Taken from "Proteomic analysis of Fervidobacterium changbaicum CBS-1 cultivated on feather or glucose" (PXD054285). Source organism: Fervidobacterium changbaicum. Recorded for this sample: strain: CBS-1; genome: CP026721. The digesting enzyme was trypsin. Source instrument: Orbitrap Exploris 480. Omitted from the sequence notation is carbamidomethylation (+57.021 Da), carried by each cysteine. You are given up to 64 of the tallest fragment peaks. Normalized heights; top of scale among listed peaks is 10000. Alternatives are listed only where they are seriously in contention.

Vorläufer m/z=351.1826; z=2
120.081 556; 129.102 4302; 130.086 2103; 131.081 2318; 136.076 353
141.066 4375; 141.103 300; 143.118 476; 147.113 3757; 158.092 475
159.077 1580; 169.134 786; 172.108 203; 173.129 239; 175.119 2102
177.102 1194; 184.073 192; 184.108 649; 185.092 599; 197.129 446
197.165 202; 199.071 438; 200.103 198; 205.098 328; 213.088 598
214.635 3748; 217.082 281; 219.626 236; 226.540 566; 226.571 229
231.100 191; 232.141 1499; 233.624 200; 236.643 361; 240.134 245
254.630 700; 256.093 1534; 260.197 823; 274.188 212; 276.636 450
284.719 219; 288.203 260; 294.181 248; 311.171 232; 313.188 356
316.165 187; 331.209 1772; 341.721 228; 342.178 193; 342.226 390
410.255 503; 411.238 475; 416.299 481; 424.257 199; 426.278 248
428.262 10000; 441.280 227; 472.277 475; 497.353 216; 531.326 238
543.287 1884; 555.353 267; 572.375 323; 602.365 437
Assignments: [(175.119, "y(1) +R"), (232.141, "y(2) +G"), (331.209, "y(3) +V"), (428.262, "y(4) +P"), (214.635, "y(4)^2"), (543.287, "y(5) +D"), (159.077, "b(2) +GT"), (158.092, "y(1)-NH3"), (410.255, "y(4)-H2O"), (411.238, "y(4)-NH3"), (141.066, "b(2)-H2O"), (256.093, "b(3)-H2O"), (131.081, "a(2)"), (342.178, "p-H2O^2"), (169.134, "internal PV-CO"), (185.092, "internal DP-CO"), (197.129, "internal PV"), (199.071, "internal TD-H2O"), (213.088, "internal DP"), (217.082, "internal TD")]
Best match: GTDPVGR
Certainty: 0.98
Modifications: none
Calculated monoisotopic mass: 700.3504 Da
Error: +0.3 ppm
Explained intensity: 59%
Bond coverage: 5 of 6
Neutral mass: 700.351 Da
Peptide ends: one end was not made by the enzyme
Order taken from the database: G1-T2